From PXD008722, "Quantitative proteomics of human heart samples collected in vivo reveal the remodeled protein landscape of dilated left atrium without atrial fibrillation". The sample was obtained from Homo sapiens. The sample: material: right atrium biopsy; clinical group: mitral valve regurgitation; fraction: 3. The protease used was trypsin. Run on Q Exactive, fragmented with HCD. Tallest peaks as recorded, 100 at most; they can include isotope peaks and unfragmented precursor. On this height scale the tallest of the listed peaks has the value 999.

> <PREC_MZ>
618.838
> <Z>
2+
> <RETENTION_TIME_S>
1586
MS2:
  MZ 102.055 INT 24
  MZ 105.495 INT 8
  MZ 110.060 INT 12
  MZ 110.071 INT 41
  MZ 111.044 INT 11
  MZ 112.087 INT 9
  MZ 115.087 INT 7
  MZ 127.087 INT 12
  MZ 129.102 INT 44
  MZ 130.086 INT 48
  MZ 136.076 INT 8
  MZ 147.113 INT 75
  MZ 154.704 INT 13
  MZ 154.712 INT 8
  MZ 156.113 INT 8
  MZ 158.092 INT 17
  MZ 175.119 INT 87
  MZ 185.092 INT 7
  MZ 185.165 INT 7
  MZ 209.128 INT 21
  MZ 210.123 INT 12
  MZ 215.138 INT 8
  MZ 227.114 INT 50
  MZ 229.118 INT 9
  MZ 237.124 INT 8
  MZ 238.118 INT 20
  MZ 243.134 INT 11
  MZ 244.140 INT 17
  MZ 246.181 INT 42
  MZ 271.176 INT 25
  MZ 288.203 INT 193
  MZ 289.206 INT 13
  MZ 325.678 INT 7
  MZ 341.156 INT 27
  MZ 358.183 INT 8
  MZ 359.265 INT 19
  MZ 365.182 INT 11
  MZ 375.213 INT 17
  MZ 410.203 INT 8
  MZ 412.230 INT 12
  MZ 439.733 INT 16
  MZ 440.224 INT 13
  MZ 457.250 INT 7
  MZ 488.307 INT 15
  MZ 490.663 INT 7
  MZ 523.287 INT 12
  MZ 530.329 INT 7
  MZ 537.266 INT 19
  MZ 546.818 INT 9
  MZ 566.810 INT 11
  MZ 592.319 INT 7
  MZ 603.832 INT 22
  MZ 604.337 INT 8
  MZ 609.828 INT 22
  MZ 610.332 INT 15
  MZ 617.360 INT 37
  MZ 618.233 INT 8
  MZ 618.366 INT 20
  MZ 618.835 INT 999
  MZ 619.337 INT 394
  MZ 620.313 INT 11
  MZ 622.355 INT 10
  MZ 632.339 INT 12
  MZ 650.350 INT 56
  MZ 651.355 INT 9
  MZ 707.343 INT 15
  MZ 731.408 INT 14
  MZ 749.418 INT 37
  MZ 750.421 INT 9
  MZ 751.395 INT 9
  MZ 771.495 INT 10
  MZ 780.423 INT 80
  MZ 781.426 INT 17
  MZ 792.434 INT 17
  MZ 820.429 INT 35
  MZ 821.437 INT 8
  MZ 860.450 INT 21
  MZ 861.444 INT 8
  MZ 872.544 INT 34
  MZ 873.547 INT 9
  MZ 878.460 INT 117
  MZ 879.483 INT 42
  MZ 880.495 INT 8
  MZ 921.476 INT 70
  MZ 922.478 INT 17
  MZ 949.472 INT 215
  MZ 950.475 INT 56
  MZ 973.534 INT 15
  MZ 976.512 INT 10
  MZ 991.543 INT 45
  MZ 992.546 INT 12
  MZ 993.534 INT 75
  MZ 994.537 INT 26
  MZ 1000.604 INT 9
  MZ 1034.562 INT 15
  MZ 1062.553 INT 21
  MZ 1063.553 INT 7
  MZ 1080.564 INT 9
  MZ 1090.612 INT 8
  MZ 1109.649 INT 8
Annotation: 175.119 y1 +R; 288.203 y2 +I; 530.329 y4 +LE; 780.423 y6 +YS; 879.483 y7 +V; 993.534 y8 +N; 244.140 b2 +SR; 358.183 b3 +N; 457.250 b4 +V; 707.343 b6 +YS; 820.429 b7 +L; 949.472 b8 +E; 1062.553 b9 +I; 158.092 y1-NH3; 271.176 y2-NH3; 976.512 y8-NH3; 566.810 y9-NH3^2+; 227.114 b2-NH3; 341.156 b3-NH3; 440.224 b4-NH3; 792.434 a7; 921.476 a8; 1034.562 a9; 609.828 parent-H2O^2+; 618.835 parent^2+; 215.138 int. LE-CO; 243.134 int. LE; 102.055 immonium E; 112.087 immonium R-NH3; 136.076 immonium Y; 289.206 y2 isotope; 610.332 parent-H2O^2+ isotope; 619.337 parent^2+ isotope; 781.426 y6 isotope; 821.437 b7 isotope; 922.478 a8 isotope; 950.475 b8 isotope; 994.537 y8 isotope; 1063.553 b9 isotope
What it could be:
1. SRNVYSLEIR, 0.99
Modified residues: none
Molecular formula: C53H89N17O17
Matched intensity: 70%
Backbone bonds with an ion: 7 of 9
Source protein: Titin (TTN, Q8WZ42)
Position in protein: 34112-34121